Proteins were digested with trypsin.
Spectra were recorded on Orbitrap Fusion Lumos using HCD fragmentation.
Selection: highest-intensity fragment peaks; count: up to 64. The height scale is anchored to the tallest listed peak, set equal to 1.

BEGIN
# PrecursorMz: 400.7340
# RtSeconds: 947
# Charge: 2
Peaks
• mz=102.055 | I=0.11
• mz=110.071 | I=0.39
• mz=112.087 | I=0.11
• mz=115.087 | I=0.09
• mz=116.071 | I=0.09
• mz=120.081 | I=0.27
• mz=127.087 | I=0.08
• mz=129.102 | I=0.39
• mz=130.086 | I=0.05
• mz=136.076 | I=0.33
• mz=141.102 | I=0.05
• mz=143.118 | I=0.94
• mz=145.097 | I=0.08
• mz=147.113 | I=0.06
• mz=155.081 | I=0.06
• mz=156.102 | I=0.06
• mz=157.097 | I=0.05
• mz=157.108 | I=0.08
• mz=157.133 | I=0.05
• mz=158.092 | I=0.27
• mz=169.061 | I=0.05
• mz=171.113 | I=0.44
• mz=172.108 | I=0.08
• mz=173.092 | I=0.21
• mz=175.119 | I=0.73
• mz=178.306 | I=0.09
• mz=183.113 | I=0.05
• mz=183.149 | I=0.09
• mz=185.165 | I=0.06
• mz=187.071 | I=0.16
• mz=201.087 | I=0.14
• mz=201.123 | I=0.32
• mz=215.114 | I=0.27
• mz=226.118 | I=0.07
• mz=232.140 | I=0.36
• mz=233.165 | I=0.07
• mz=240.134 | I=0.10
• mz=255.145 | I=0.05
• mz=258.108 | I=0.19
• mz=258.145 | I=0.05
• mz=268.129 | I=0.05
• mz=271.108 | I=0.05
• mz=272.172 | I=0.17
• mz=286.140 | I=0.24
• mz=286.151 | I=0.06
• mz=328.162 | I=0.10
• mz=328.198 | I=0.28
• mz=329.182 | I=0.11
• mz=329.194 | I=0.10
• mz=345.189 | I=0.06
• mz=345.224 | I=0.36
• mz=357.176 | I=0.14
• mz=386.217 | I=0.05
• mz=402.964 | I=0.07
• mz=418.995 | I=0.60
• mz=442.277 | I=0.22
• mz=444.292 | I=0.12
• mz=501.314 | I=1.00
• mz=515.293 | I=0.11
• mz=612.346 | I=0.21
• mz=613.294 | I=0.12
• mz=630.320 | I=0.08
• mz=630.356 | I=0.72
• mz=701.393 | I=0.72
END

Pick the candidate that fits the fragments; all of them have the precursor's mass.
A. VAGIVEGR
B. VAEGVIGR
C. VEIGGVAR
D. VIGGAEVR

VAEGVIGR, labeled B.

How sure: secure, 99%
Peak assignments: 501.314 is y5, 143.118 is a2, 175.119 is y1, 701.393 is y7, 630.356 is y6, 171.113 is b2, 129.102 is GV-28 internal, 232.140 is y2, 345.224 is y3, 328.198 is y3-17, 215.114 is y2-17, 158.092 is y1-17, 286.140 is EGV internal, 612.346 is y6-18, 173.092 is AE-28 internal, 258.108 is AEG internal, 187.071 is EG internal, 201.087 is AE internal, 357.176 is b4, 444.292 is y4, 112.087 is immonium R-17, 102.055 is immonium E, 329.182 is a4, 157.108 is y1-18, 169.061 is EG-18 internal, 268.129 is EGV-18 internal, 157.097 is GV internal